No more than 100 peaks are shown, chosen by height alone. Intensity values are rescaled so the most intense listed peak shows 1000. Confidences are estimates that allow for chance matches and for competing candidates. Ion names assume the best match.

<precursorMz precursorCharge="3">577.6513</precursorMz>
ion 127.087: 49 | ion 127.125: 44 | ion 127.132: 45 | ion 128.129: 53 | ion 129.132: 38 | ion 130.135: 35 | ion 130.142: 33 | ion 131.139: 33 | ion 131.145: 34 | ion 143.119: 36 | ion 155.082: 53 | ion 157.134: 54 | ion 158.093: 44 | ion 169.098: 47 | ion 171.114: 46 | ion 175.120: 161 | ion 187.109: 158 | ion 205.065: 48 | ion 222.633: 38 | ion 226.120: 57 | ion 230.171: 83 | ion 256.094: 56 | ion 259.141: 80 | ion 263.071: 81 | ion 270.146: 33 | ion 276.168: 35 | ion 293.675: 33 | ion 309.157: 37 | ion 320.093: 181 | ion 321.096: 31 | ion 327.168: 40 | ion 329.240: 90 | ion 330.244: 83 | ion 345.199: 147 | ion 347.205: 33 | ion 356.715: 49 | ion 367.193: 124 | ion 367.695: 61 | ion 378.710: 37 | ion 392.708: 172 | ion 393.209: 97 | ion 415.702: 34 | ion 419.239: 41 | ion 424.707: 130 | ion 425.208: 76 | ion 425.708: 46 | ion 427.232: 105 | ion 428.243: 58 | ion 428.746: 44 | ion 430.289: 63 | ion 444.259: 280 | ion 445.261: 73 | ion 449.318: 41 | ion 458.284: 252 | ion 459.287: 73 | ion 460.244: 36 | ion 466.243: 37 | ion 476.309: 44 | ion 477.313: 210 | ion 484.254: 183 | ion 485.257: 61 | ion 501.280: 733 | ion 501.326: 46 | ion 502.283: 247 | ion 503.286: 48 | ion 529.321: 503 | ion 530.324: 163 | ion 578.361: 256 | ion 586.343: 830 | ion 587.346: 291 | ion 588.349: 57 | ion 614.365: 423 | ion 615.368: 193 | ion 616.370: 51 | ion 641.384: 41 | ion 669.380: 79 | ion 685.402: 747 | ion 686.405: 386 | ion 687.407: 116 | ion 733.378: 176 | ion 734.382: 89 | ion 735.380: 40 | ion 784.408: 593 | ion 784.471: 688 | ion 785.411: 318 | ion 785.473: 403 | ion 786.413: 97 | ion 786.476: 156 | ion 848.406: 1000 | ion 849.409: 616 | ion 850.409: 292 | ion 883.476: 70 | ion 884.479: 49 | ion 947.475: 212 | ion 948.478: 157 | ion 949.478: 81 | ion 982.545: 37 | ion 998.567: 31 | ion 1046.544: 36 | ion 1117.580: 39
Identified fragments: {"175.12": "y1", "276.17": "y2", "347.21": "y3", "444.26": "y4", "222.63": "y4^2+", "501.28": "y5", "614.37": "y6", "685.40": "y7", "784.47": "y8", "998.57": "y10", "345.20": "b1", "458.28": "b2", "529.32": "b3", "586.34": "b4", "733.38": "b5", "848.41": "b6", "947.48": "b7", "1046.54": "b8", "1117.58": "b9", "158.09": "y1-NH3", "259.14": "y2-NH3", "427.23": "y4-NH3", "484.25": "y5-NH3", "669.38": "b5-CH4SO", "784.41": "b6-CH4SO", "883.48": "b7-CH4SO", "982.55": "b8-CH4SO", "430.29": "a2", "501.33": "a3", "127.09": "GP-CO internal", "143.12": "VA-CO internal", "155.08": "GP internal", "169.10": "PA internal", "171.11": "VA internal", "205.07": "GM[Oxidation] internal", "226.12": "GPA internal", "263.07": "M[Oxidation]D internal", "270.15": "PAT internal", "320.09": "GM[Oxidation]D internal", "327.17": "GPAT internal", "230.17": "whole tag", "127.13": "reporter ion", "127.13": "reporter ion", "128.13": "reporter ion", "129.13": "reporter ion", "130.14": "reporter ion", "130.14": "reporter ion", "131.14": "reporter ion", "131.15": "reporter ion", "321.10": "GM[Oxidation]D internal 13C", "445.26": "y4 13C", "459.29": "b2 13C", "485.26": "y5-NH3 13C", "502.28": "y5 13C", "503.29": "y5 13C2", "530.32": "b3 13C", "587.35": "b4 13C", "588.35": "b4 13C2", "615.37": "y6 13C", "616.37": "y6 13C2", "686.41": "y7 13C", "687.41": "y7 13C2", "734.38": "b5 13C", "735.38": "b5 13C2", "785.41": "b6-CH4SO 13C", "785.47": "y8 13C", "786.41": "b6-CH4SO 13C2", "786.48": "y8 13C2", "849.41": "b6 13C", "850.41": "b6 13C2", "884.48": "b7-CH4SO 13C", "948.48": "b7 13C", "949.48": "b7 13C2"}
Matches:
#1 [TMT6plex]-DLAGM[Oxidation]DVVAIGPATR, 0.99
Modified residues: a TMT 6/10/11-plex tag on the N-terminus and oxidation on M5; Formula: C71[13C]4H128N19[15N]O24S; Calculated monoisotopic mass: 1729.9236 Da; Explained intensity: 86%; Cleavages seen: 14 of 14; Measured neutral mass: 1729.932 Da; Order not shown by the fragments: none

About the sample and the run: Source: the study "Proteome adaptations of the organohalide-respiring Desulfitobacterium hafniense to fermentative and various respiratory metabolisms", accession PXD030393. The sample was obtained from Desulfitobacterium hafniense DCB-2. Sample conditions: strain: DCB-2; material: cells; extract: OFF-Gel peptide fraction; fraction: 01. For digestion, trypsin was used. The instrument was Orbitrap Fusion Lumos, and the fragmentation method was HCD.